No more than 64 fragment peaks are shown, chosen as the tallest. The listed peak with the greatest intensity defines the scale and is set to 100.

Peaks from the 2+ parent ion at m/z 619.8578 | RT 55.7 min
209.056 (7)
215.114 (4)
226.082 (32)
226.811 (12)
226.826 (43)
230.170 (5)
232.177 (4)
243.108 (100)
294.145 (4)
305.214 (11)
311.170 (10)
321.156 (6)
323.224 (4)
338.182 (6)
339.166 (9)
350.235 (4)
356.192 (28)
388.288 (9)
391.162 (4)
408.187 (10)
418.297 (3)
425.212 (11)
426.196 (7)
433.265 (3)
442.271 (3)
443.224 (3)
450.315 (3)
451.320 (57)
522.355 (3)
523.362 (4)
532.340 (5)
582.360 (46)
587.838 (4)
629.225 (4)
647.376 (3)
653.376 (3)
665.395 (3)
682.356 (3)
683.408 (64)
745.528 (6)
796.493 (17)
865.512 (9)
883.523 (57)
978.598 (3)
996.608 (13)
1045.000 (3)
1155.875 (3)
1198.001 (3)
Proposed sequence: NQISLTMK(+304.21)
Est. probability: 99%
Modifications: a TMTpro tag on K8
Calculated monoisotopic mass: 1237.7025 Da
Matched intensity: 74%
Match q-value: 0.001
Source protein: S1 motif domain-containing protein (Bd0954, Q6MPA5)
Precursor neutral mass: 1237.701 Da
Peak labels:
a2 215.114
b2-NH3 226.082
b2 243.108
tag ion 305.214
b3-H2O 338.182
b3-NH3 339.166
b3 356.192
b4-H2O 425.212
b4-NH3 426.196
y5-H2O 2+ 433.265
b4 443.224
y1 451.320
y2 582.360
y3-H2O 665.395
y3 683.408
y4 796.493
y5-H2O 865.512
y5 883.523
y6-H2O 978.598
y6 996.608

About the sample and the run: For digestion, trypsin was used. Acquisition was done on Orbitrap Fusion Lumos.